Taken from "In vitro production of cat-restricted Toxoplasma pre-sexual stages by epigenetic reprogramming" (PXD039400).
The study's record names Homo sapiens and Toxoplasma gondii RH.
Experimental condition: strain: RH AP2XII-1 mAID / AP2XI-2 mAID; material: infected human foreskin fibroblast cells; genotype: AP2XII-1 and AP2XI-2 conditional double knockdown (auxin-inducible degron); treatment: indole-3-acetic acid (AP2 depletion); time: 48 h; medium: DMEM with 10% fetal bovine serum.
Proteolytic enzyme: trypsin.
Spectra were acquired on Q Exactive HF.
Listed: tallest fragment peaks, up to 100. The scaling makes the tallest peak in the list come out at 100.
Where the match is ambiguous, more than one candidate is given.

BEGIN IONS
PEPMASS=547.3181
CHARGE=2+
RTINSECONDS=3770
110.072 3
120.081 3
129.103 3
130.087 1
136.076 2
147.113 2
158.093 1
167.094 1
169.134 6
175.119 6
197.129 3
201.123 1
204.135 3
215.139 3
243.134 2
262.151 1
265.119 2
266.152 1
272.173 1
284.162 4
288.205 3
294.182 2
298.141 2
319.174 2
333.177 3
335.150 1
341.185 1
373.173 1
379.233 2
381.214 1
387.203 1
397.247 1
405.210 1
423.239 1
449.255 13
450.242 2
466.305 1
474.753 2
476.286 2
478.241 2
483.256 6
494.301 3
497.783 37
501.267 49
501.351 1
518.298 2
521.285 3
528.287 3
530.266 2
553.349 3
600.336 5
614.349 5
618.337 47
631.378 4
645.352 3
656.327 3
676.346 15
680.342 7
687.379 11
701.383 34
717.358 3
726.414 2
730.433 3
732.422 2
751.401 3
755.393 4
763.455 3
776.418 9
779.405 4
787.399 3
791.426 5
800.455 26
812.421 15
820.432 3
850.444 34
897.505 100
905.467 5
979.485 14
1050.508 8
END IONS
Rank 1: VPPVSLPAEGK (confidence 0.99)
Formula: C50H84N12O15; Calculated mass: 1092.6179 Da; Bond coverage: 9 of 10; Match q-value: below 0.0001; Observed mass: 1092.622 Da
Fragment ions: 129.103 (y1-18); 130.087 (y1-17); 147.113 (y1); 169.134 (a2); 197.129 (b2); 201.123 (internal-SL); 204.135 (y2); 266.152 (internal-PVS-18); 284.162 (internal-PVS); 294.182 (b3); 298.141 (internal-PAE); 333.177 (y3); 381.214 (internal-PPVS); 397.247 (internal-PVSL); 449.255 (y9^2); 483.256 (y5-18); 494.301 (internal-PPVSL); 497.783 (y10^2); 501.267 (y5); 614.349 (y6); 701.383 (y7); 800.455 (y8); 897.505 (y9)